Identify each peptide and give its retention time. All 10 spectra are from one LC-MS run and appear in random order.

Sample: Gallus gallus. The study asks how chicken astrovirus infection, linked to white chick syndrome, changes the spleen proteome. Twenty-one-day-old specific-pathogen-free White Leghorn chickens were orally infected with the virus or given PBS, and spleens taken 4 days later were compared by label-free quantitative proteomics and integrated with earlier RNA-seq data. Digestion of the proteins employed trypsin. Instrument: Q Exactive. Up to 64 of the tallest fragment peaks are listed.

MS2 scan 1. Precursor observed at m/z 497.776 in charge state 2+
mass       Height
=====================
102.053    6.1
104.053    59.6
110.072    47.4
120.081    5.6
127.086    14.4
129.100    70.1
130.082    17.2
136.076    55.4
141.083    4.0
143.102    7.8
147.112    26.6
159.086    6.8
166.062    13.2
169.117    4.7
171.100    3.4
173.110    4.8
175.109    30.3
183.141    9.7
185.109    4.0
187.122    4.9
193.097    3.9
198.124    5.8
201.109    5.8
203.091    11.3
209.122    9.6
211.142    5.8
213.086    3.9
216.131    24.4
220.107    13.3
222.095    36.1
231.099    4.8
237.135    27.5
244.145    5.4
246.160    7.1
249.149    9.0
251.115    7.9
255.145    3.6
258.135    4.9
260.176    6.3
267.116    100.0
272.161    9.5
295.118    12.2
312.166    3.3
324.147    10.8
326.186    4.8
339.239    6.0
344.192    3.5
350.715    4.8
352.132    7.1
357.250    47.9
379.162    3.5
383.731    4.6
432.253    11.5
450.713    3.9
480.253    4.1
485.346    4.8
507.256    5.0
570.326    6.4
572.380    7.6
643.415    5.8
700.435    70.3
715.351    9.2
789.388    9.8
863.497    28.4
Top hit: MYGASKPLK
Conf.: confident
Assigned peaks:
Imm-M: 104.053
Imm-Y: 136.076
y(1): 147.112
PL internal: 211.142
a(2): 267.116
y(3)-H2O: 339.239
GASK internal: 344.192
b(3): 352.132
y(3): 357.250
YGAS internal: 379.162
y(8)(2+): 432.253
y(4): 485.346
y(5): 572.380
y(6): 643.415
y(7): 700.435
y(8): 863.497
RT (min): 27.2

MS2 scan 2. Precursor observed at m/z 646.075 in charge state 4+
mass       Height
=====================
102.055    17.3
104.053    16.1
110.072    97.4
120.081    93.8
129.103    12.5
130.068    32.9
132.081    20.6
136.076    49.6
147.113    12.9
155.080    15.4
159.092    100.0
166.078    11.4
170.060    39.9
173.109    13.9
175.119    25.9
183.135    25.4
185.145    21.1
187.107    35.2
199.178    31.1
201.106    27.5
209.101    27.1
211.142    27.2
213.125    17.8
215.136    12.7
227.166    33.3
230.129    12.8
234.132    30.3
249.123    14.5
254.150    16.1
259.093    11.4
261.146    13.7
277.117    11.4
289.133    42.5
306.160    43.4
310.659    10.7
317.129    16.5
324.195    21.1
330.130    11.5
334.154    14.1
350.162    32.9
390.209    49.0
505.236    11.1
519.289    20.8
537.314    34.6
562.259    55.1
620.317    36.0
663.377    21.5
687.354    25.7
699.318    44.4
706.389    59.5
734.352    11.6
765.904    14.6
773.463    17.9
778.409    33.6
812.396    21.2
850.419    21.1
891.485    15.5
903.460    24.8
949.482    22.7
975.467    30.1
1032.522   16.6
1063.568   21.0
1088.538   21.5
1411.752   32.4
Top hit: WFEEALADAHPIIIYLHGN(deam)GGTR
Conf.: confident
Assigned peaks:
Imm-E: 102.055
Imm-H: 110.072
Imm-F: 120.081
Imm-Y: 136.076
Imm-W: 159.092
y(1): 175.119
PI internal: 211.142
FE-CO internal: 249.123
EE internal: 259.093
FE internal: 277.117
a(2): 306.160
EEA internal: 330.130
b(2): 334.154
y(7)(2+): 350.162
y(4): 390.209
y(5): 505.236
y(6): 562.259
y(7): 699.318
y(13)(2+): 706.389
y(14)-H2O(2+): 765.904
y(8): 812.396
y(17)(2+): 903.460
y(9): 975.467
y(10): 1088.538
y(13): 1411.752
RT (min): 140.1

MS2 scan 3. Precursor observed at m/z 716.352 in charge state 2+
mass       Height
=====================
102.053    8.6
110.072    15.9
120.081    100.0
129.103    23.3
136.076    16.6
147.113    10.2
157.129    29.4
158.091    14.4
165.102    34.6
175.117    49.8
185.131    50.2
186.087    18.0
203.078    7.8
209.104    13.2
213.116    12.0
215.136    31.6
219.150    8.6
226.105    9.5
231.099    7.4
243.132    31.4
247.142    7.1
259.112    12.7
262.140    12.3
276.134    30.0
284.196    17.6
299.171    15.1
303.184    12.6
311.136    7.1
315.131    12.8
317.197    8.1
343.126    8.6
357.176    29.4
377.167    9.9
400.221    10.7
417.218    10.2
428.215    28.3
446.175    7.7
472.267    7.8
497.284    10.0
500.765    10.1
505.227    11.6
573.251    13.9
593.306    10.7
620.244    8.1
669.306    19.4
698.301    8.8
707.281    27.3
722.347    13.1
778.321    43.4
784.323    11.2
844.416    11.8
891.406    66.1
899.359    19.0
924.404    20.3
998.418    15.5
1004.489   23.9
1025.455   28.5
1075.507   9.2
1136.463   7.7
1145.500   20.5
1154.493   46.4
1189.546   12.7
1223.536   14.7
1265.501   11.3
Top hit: LENAILASDQN(deam)DK
Conf.: confident
Assigned peaks:
y(1)-H2O: 129.103
y(1): 147.113
a(2): 215.136
b(2): 243.132
y(2): 262.140
NAI internal: 299.171
ENA internal: 315.131
b(3): 357.176
y(3): 377.167
a(4): 400.221
b(4): 428.215
y(4): 505.227
y(5): 620.244
y(6): 707.281
y(7): 778.321
y(8): 891.406
y(9): 1004.489
RT (min): 56.5

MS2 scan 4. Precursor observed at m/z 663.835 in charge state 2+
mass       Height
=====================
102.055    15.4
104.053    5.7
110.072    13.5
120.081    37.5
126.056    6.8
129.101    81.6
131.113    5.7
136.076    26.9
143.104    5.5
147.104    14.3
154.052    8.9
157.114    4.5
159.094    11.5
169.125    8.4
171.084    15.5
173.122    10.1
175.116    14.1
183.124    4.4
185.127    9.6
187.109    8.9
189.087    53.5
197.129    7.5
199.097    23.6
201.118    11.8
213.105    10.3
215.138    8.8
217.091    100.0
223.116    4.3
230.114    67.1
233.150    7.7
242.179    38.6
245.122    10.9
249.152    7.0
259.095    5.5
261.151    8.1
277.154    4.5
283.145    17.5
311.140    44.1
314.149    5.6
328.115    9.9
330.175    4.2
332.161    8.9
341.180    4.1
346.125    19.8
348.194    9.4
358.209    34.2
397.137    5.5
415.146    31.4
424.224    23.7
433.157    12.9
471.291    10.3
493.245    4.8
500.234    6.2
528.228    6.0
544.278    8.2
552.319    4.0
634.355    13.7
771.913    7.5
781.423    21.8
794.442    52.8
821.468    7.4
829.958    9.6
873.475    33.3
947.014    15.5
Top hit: SEESIFYLKPN
Conf.: confident
Assigned peaks:
Imm-E: 102.055
Imm-F: 120.081
Imm-Y: 136.076
a(2): 189.087
y(2): 230.114
b(3)-H2O: 328.115
y(3)-NH3: 341.180
b(3): 346.125
SIF internal: 348.194
y(3): 358.209
b(4)-H2O: 415.146
IFY internal: 424.224
b(4): 433.157
y(4): 471.291
b(5)-H2O: 528.228
FYLK internal: 552.319
y(5): 634.355
y(6): 781.423
RT (min): 96.5

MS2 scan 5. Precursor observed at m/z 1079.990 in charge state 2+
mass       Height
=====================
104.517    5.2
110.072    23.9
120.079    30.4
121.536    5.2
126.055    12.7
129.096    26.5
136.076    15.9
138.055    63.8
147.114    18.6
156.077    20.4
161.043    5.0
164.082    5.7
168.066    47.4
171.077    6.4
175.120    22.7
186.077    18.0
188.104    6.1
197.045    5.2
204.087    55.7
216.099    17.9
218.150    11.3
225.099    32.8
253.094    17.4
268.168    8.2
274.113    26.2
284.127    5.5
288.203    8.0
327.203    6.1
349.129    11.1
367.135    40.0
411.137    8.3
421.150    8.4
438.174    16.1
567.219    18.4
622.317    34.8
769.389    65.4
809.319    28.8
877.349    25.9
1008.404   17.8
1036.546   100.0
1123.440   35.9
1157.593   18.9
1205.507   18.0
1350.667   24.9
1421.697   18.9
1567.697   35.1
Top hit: N(deam)HNAEGNAAQDPAVFGAEFAK
Conf.: probable
Assigned peaks:
Imm-H: 110.072
Imm-F: 120.079
y(1): 147.114
y(2): 218.150
a(2): 225.099
b(2): 253.094
PAV internal: 268.168
b(3)-H2O: 349.129
b(3): 367.135
b(4)-NH3: 421.150
b(4): 438.174
b(5): 567.219
y(6): 622.317
y(7): 769.389
b(8): 809.319
b(10): 1008.404
y(10): 1036.546
b(11): 1123.440
y(13): 1350.667
y(14): 1421.697
RT (min): 91.2

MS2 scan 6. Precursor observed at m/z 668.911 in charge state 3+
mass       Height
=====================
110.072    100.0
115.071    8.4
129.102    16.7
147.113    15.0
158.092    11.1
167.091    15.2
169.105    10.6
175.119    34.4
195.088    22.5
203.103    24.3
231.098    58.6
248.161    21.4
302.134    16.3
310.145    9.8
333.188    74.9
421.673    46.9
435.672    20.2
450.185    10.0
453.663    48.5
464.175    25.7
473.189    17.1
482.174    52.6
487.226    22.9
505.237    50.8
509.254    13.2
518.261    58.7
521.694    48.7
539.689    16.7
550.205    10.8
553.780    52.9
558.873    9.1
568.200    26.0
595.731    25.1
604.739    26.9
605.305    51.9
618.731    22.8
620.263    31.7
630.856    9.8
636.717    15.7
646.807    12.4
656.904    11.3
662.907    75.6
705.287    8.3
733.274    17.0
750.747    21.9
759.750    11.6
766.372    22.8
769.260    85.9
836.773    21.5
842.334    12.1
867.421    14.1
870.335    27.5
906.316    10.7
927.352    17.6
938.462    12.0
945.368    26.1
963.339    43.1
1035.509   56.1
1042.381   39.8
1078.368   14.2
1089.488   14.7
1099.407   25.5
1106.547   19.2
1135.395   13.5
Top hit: GGSERPC(mmts)HGN(deam)GHC(mmts)DGDGTR
Conf.: confident
Assigned peaks:
Imm-H: 110.072
y(1)-NH3: 158.092
HG-CO internal: 167.091
y(1): 175.119
HG internal: 195.088
y(3): 333.188
b(8)(2+): 435.672
y(8)(2+): 453.663
y(9)(2+): 482.174
b(5): 487.226
y(5): 505.237
b(10)(2+): 521.694
y(10)(2+): 539.689
b(11)(2+): 550.205
y(11)(2+): 568.200
b(12)(2+): 618.731
y(6): 620.263
precursor-H2O(3+): 662.907
b(7): 733.274
b(14)(2+): 750.747
y(14)(2+): 759.750
y(7): 769.260
b(16)(2+): 836.773
a(8): 842.334
b(8): 870.335
y(8): 906.316
b(9): 927.352
y(9): 963.339
b(10): 1042.381
y(10): 1078.368
b(11): 1099.407
y(11): 1135.395
RT (min): 27.1

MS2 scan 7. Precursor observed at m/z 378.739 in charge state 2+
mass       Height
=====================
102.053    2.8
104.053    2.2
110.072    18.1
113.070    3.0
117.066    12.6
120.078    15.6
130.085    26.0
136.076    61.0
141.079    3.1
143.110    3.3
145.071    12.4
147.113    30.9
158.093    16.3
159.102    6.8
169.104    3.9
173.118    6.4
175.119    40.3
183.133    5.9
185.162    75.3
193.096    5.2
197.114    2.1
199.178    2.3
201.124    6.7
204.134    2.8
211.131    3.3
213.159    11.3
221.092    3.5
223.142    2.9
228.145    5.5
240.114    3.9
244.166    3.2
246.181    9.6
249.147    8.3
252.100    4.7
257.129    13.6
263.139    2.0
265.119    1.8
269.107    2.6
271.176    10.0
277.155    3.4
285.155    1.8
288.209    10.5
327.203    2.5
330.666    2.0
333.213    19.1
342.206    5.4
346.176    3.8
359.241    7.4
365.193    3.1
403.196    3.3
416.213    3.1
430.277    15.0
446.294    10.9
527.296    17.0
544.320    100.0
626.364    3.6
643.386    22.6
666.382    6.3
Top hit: LVNAALR
Conf.: confident
Assigned peaks:
y(1)-NH3: 158.093
y(1): 175.119
a(2): 185.162
b(2): 213.159
y(2)-NH3: 271.176
VNA internal: 285.155
b(3): 327.203
y(3): 359.241
y(4): 430.277
y(5)-NH3: 527.296
y(5): 544.320
y(6)-NH3: 626.364
y(6): 643.386
RT (min): 36.2

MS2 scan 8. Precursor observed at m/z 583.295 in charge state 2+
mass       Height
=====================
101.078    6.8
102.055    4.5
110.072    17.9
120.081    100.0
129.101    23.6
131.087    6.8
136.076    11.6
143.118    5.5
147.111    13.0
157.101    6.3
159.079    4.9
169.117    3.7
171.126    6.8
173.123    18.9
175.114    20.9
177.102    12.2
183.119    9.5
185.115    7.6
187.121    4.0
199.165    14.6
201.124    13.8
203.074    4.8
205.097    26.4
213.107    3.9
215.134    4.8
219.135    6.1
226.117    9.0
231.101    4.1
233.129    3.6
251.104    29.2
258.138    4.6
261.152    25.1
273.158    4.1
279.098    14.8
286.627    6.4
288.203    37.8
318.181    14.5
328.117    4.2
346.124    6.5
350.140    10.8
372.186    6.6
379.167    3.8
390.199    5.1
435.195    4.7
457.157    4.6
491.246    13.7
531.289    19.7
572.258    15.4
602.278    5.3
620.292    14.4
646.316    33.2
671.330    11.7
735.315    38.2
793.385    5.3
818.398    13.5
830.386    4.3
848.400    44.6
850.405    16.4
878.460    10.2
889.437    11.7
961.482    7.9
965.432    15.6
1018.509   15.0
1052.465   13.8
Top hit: FGIIDETENK
Conf.: probable
Assigned peaks:
Imm-E: 102.055
Imm-F: 120.081
y(1)-H2O: 129.101
y(1): 147.111
a(2): 177.102
b(2): 205.097
b(3): 318.181
DET-H2O internal: 328.117
DET internal: 346.124
y(3)-H2O: 372.186
y(3): 390.199
y(4): 491.246
y(5)-H2O: 602.278
y(5): 620.292
y(6): 735.315
y(7)-H2O: 830.386
y(7): 848.400
y(8): 961.482
y(9): 1018.509
RT (min): 69.7

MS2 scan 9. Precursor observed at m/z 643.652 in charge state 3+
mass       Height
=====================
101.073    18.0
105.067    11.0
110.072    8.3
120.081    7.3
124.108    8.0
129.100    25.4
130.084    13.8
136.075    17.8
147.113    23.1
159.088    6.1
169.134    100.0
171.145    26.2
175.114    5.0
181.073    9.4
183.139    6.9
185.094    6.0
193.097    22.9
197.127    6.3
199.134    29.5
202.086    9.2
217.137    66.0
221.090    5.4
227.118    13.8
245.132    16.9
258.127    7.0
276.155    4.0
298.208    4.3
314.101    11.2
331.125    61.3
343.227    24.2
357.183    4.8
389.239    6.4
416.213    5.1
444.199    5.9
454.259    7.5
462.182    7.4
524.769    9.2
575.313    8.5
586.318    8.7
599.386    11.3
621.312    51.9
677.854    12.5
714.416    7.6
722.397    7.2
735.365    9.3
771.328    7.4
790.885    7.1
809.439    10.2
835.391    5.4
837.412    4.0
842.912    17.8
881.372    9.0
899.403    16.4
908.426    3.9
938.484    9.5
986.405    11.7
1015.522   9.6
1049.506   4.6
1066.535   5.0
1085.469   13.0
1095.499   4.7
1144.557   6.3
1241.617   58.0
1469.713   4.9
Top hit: LMSQDLPEDWDKQPVK
Conf.: confident
Assigned peaks:
y(1)-NH3: 130.084
y(1): 147.113
a(2): 217.137
b(2)-H2O: 227.118
b(2): 245.132
SQD internal: 331.125
y(4)-NH3: 454.259
y(5): 599.386
y(10)(2+): 621.312
y(11)(2+): 677.854
y(6): 714.416
y(12)(2+): 735.365
PEDWDK internal: 771.328
y(13)-NH3(2+): 790.885
y(14)(2+): 842.912
y(15)(2+): 908.426
y(8): 1015.522
y(9): 1144.557
y(10): 1241.617
y(12): 1469.713
RT (min): 81.3

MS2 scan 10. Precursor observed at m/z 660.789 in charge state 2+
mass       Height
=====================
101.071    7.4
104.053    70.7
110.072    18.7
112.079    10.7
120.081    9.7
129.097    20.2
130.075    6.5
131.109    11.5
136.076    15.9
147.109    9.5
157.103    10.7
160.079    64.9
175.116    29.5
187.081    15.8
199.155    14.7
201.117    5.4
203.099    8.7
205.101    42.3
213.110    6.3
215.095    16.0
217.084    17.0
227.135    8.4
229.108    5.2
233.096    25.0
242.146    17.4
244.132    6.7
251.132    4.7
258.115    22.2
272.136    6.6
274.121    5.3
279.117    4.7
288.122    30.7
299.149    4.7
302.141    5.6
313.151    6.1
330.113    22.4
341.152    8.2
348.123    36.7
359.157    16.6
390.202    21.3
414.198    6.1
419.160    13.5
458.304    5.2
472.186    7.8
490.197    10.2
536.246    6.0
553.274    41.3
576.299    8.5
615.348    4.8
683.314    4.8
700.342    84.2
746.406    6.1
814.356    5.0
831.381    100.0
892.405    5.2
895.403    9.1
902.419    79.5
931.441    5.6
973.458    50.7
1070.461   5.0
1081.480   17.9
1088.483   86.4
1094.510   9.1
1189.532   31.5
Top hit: MTDAAMFYTNR
Conf.: confident
Assigned peaks:
Imm-M: 104.053
Imm-F: 120.081
Imm-Y: 136.076
a(2): 205.101
TD internal: 217.084
b(2): 233.096
y(2)-NH3: 272.136
AAM internal: 274.121
MF internal: 279.117
b(3)-H2O: 330.113
b(3): 348.123
TDAA internal: 359.157
b(4): 419.160
b(5)-H2O: 472.186
b(5): 490.197
y(4)-NH3: 536.246
y(4): 553.274
y(5)-NH3: 683.314
y(5): 700.342
y(6)-NH3: 814.356
y(6): 831.381
y(7): 902.419
y(8): 973.458
y(9): 1088.483
y(10): 1189.532
RT (min): 73.6